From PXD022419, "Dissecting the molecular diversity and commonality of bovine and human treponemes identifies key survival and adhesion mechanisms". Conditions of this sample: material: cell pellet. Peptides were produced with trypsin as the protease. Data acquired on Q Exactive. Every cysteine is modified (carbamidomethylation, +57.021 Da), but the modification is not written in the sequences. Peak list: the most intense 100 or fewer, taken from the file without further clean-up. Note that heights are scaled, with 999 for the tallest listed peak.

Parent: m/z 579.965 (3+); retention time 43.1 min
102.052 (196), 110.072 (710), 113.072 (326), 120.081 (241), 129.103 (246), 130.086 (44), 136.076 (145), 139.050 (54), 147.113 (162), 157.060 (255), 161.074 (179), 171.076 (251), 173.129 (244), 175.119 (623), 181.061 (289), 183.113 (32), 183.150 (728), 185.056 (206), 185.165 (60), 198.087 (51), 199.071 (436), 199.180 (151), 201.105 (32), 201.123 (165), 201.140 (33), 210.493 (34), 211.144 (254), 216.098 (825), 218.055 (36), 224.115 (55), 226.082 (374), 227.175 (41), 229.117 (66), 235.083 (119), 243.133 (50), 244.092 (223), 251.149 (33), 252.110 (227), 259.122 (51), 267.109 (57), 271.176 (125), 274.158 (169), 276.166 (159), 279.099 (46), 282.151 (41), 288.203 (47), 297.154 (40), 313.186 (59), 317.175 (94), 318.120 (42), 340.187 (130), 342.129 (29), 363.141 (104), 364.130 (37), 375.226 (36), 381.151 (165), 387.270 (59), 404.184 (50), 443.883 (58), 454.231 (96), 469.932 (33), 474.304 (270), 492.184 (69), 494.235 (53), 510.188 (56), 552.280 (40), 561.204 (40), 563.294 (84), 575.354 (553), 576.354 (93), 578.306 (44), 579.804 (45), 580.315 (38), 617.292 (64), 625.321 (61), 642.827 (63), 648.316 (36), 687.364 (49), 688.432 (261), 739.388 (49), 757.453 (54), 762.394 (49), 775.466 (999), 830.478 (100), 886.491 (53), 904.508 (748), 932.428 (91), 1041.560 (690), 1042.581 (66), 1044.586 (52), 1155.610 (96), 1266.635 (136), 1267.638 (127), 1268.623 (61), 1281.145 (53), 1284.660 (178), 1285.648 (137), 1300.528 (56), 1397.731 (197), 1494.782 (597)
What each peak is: {"175.119": "y(1) +R", "288.203": "y(2) +L", "387.270": "y(3) +V", "474.304": "y(4) +S", "575.354": "y(5) +T", "688.432": "y(6) +I", "775.466": "y(7) +S", "904.508": "y(8) +E", "1041.560": "y(9) +H", "1155.610": "y(10) +N", "578.306": "y(10)^2", "1284.660": "y(11) +E", "642.827": "y(11)^2", "1397.731": "y(12) +I", "1494.782": "y(13) +P", "244.092": "b(2) +NE", "454.231": "b(4) +PI", "271.176": "y(2)-NH3", "757.453": "y(7)-H2O", "886.491": "y(8)-H2O", "1266.635": "y(11)-H2O", "739.388": "y(13)-NH3^2", "226.082": "b(2)-H2O", "216.098": "a(2)", "173.129": "internal-SI-CO", "183.113": "internal-SI-H2O", "183.150": "internal-PI-CO", "201.123": "internal-SI", "211.144": "internal-PI", "224.115": "internal-NH-CO", "243.133": "internal-IE", "252.110": "internal-NH", "267.109": "internal-HE", "340.187": "internal-EPI", "363.141": "internal-ENH-H2O", "381.151": "internal-ENH", "494.235": "internal-IENH", "110.072": "imm. H", "576.354": "y(5) 13C", "1267.638": "y(11)-H2O 13C"}
Best hit: NEPIENHESITSVLR - 99%
Modifications: none; Monoisotopic mass: 1736.8693 Da; Intensity explained: 64%; Bonds covered: 13 of 14; Protein: Uncharacterized protein (FUT82_07795, A0A0B7GPS7); Protein positions: 98-112; Neutral mass: 1736.873 Da